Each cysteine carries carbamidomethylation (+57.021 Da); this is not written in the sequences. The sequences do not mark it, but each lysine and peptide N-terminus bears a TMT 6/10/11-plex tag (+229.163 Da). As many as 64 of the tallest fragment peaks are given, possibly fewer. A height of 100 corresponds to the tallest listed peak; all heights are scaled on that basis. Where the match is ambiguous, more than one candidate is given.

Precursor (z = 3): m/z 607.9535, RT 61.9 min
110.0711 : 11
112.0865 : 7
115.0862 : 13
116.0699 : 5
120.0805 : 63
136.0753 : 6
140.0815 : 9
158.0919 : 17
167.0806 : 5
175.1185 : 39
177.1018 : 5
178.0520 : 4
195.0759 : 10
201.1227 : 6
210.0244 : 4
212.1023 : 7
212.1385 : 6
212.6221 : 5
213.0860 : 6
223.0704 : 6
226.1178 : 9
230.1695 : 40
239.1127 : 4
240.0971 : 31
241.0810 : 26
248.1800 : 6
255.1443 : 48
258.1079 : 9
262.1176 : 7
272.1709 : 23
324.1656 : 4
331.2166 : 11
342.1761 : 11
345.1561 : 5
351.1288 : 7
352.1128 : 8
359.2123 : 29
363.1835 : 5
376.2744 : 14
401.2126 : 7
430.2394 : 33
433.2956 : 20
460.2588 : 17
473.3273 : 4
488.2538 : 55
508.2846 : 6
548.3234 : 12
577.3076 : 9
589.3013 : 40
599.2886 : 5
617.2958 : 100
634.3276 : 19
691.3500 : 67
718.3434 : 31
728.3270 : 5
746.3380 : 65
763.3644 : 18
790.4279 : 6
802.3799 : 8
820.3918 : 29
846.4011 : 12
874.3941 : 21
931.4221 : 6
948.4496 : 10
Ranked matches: {"EEEEQQEGGFASPR": 0.99}
Modified residues: only the fixed ones
Molecular formula: C73[13C]4H117N20[15N]O30
Monoisotopic mass: 1820.8380 Da
Bond coverage: 12 of 13
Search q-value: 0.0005
Observed mass: 1820.839 Da
Labelled peaks: 112.0865 (R-NH3 immonium), 120.0805 (F immonium), 158.0919 (y1-NH3), 175.1185 (y1), 230.1695 (intact tag), 240.0971 (int(EQ-H2O)), 255.1443 (y2-NH3), 258.1079 (int(EQ)), 262.1176 (int(GGF)), 272.1709 (y2), 331.2166 (a1), 342.1761 (y3-NH3), 359.2123 (b1), 430.2394 (y4), 460.2588 (a2), 488.2538 (b2), 577.3076 (y5), 589.3013 (a3), 599.2886 (b3-H2O), 617.2958 (b3), 634.3276 (y6), 691.3500 (y7), 718.3434 (a4), 728.3270 (b4-H2O), 746.3380 (b4), 802.3799 (y8-H2O), 820.3918 (y8), 846.4011 (a5), 874.3941 (b5), 931.4221 (y9-NH3), 948.4496 (y9)

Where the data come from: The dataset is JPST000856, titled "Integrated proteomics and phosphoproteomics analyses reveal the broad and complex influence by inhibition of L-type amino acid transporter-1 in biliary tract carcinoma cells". The specimen is from Homo sapiens. Recorded for this sample: strain: KKU-055; material: biliary tract cancer cells; extract: whole proteome. The protein sample was treated with trypsin for digestion. The experiment used Q Exactive as its mass spectrometer.